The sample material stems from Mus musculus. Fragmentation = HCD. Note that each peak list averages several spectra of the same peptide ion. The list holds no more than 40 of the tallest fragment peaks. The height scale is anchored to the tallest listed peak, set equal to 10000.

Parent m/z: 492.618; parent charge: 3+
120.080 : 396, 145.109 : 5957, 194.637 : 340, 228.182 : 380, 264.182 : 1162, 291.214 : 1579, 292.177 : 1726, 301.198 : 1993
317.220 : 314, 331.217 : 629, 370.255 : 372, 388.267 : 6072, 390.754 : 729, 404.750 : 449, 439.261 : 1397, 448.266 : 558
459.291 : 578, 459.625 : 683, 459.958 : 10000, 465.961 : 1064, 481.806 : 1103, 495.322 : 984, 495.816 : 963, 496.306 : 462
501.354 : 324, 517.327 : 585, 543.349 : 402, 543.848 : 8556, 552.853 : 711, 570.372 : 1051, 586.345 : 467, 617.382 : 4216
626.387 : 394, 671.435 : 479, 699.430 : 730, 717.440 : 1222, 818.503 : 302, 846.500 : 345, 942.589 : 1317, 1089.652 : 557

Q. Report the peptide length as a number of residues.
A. Peptide length = 8 residues.

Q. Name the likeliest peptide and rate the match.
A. [iTRAQ4plex]-FPK[iTRAQ4plex]FS[Phospho]LPK[iTRAQ4plex], 99%

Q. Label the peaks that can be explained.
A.
immonium F 120.080
tag ion 145.109
y2++ 194.637
a1 264.182
y1 291.214
b1 292.177
b3++ 331.217
y2-H2O 370.255
y2 388.267
b4++ 404.750
b5-H3PO4++ 439.261
parent-H3PO4+++ 459.958
y6-H3PO4++ 495.322
y6-H3PO4++ 13C 495.816
y3 501.354
int. PK[iTRAQ4plex]F 517.327
y7-H3PO4++ 543.848
y4-H3PO4 570.372
y5-H3PO4 717.440

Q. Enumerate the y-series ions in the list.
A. y1, y2 and y3.

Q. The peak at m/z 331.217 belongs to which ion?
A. The ion at m/z 331.217 is b3++, corresponding to the first 3 residues (FPK), charge 2+.

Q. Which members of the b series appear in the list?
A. b1, b3 and b4.